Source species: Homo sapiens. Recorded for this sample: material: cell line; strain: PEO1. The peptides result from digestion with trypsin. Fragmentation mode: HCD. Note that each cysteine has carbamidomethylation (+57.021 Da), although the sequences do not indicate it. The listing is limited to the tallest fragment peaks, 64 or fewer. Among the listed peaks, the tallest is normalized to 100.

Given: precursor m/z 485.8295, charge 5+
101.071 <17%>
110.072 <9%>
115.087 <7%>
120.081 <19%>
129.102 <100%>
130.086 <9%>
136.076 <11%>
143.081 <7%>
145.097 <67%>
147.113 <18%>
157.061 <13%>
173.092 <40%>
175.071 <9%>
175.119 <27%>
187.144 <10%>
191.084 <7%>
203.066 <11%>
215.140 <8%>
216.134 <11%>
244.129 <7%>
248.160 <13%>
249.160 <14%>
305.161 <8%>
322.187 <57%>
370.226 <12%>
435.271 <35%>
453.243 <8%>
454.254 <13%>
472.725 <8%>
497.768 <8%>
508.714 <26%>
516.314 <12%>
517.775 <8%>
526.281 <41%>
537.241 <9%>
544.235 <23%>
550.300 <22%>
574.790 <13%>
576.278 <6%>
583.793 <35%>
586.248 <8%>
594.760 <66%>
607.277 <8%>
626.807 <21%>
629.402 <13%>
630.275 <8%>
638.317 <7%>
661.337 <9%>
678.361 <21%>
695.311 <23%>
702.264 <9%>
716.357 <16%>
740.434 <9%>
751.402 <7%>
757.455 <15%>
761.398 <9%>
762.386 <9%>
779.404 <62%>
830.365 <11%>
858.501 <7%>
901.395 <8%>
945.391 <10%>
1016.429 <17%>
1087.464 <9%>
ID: TAADKDRGEEDADGSKTQDLFR
Est. probability: 99%
Formula: C98H157N31O41 | Theoretical neutral mass: 2424.1153 Da | Source protein: Eukaryotic translation initiation factor 4 gamma 1 (EIF4G1, Q04637) | Location: 741-762 | Taxon: Homo sapiens
What each peak is:
101.071 <17%> = imm Q
110.072 <9%> = unassigned
115.087 <7%> = int. AA-28
120.081 <19%> = imm F
129.102 <100%> = unassigned
130.086 <9%> = unassigned
136.076 <11%> = unassigned
143.081 <7%> = int. AA
145.097 <67%> = a2
147.113 <18%> = unassigned
157.061 <13%> = unassigned
173.092 <40%> = b2
175.071 <9%> = unassigned
175.119 <27%> = y1
187.144 <10%> = unassigned
191.084 <7%> = unassigned
203.066 <11%> = unassigned
215.140 <8%> = unassigned
216.134 <11%> = a3
244.129 <7%> = b3
248.160 <13%> = unassigned
249.160 <14%> = unassigned
305.161 <8%> = y2-17
322.187 <57%> = y2
370.226 <12%> = unassigned
435.271 <35%> = y3
453.243 <8%> = unassigned
454.254 <13%> = y7^2
472.725 <8%> = b9^2
497.768 <8%> = y8^2
508.714 <26%> = unassigned
516.314 <12%> = unassigned
517.775 <8%> = unassigned
526.281 <41%> = y9^2
537.241 <9%> = b10^2
544.235 <23%> = unassigned
550.300 <22%> = y4
574.790 <13%> = y10-18^2
576.278 <6%> = unassigned
583.793 <35%> = y10^2
586.248 <8%> = b11-17^2
594.760 <66%> = b11^2
607.277 <8%> = unassigned
626.807 <21%> = unassigned
629.402 <13%> = unassigned
630.275 <8%> = b12^2
638.317 <7%> = unassigned
661.337 <9%> = unassigned
678.361 <21%> = y5
695.311 <23%> = unassigned
702.264 <9%> = unassigned
716.357 <16%> = unassigned
740.434 <9%> = unassigned
751.402 <7%> = unassigned
757.455 <15%> = unassigned
761.398 <9%> = y6-18
762.386 <9%> = unassigned
779.404 <62%> = y6
830.365 <11%> = unassigned
858.501 <7%> = unassigned
901.395 <8%> = unassigned
945.391 <10%> = unassigned
1016.429 <17%> = unassigned
1087.464 <9%> = unassigned